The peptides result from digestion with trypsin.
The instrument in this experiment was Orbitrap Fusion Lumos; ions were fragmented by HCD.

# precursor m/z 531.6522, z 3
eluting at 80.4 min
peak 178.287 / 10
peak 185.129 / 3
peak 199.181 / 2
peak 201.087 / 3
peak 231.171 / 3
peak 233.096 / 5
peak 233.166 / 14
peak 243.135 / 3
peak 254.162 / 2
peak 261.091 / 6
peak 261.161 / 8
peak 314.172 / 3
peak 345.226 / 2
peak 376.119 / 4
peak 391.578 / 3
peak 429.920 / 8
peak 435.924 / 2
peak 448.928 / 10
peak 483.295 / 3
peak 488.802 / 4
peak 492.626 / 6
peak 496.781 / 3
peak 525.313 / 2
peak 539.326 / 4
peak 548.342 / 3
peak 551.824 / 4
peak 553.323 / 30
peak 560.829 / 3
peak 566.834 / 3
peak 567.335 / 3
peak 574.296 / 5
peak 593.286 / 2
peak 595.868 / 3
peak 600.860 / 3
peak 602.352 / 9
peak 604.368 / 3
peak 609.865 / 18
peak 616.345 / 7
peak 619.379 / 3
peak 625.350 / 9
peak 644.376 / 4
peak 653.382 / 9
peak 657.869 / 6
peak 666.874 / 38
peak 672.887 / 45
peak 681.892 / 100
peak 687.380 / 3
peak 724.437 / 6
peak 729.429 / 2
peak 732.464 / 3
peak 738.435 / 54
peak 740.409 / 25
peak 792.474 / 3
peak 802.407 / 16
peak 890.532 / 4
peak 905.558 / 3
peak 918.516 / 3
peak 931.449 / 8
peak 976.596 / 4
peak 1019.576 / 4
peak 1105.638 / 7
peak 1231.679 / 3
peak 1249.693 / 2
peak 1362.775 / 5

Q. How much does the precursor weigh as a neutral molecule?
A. 1591.935 Da [(m/z − 1.00728) × 3].

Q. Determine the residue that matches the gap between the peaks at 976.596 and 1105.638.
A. gap=129.042; residue=glutamate (E); residue mass=129.043

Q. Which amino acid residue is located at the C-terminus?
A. V = valine.

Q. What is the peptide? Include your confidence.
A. RPKEPAILAEISGIV
Certainty: almost certain, 99%
Competing matches: none

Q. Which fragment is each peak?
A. internal AI (185.13), internal AE (201.09), y2 (231.17), internal EI (243.14), b2 (254.16), internal LAE (314.17), b9++ (488.80), b10++ (553.32), b11-H2O++ (600.86), b11++ (609.87), b12-H2O++ (644.38), b12++ (653.38), b13-H2O++ (672.89), b13++ (681.89), b14-H2O++ (729.43), b14++ (738.44), b7 (792.47), b8 (905.56), b9 (976.60), b10 (1105.64), b13 (1362.78)

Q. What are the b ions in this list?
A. b2, b7, b8, b9, b10, b11, b12, b13 and b14.

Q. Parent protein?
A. DNA-directed RNA polymerase subunit beta' (rpoC, P0A8T8), residues 1149 to 1163.

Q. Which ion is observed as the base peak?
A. mz=681.892; ion=b13++; description=the first 13 residues (RPKEPAILAEISG), charge 2+

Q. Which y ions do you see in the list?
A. y2.